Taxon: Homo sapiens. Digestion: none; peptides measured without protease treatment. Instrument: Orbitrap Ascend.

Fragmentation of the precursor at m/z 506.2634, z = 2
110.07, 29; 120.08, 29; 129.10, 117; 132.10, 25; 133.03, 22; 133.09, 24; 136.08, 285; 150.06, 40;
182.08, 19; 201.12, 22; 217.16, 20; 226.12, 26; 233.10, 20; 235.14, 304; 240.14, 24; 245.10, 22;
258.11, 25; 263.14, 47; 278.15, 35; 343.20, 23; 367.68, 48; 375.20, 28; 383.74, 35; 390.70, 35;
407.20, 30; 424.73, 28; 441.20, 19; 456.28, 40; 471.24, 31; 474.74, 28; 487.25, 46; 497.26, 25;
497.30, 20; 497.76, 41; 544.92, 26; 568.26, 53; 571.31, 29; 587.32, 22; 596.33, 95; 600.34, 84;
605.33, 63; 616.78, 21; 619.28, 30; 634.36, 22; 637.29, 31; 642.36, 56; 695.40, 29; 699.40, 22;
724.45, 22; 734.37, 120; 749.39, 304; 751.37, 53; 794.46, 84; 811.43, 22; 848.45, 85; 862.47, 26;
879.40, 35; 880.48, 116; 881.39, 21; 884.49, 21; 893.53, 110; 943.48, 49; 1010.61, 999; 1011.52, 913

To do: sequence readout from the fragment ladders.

With m/z 506.2634 and charge 2+, the precursor has a neutral mass of 1010.512 Da.

The y series goes from the C-terminus, and its starting value is water plus a proton (19.018):
y1 150.06: +131.04 = M
y2 278.15: +128.09 = K
y3 407.20: +129.05 = E
y5 634.36: +227.16 = possibly K + V
y6 749.39: +115.03 = D
y7 848.45: +99.06 = V
Difference between MH+ and the last y ion: 163.07 = Y

b ions, from the N-terminus, starting at a proton (1.007):
b2 263.14: +262.13 = possibly V + Y
b? 605.33: +342.19 = possibly R + W
b? 734.37: +129.04 = E
b? 862.47: +128.10 = K
End of the b ladder to MH+ - H2O: 131.04 = M

From these steps alone: YVD[227.16 Da]EKM.

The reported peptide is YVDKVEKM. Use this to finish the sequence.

The gap of 227.16 is KV, calculated 227.163.
Its calculated mass is 1010.511 Da, and the precursor gives 1010.512.

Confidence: 99%
Peak labels:
y1 150.06
y2 278.15
y3 407.20
y5 634.36
y6 749.39
y6++ 375.20
y7 848.45
y7++ 424.73
b2 263.14
b5 605.33
b6 734.37
b7 862.47
b5-H2O 587.32
a2 235.14
precursor-H2O++ 497.26
precursor-NH3++ 497.76
precursor 1011.52
internal VDK 343.20
immonium Y 136.08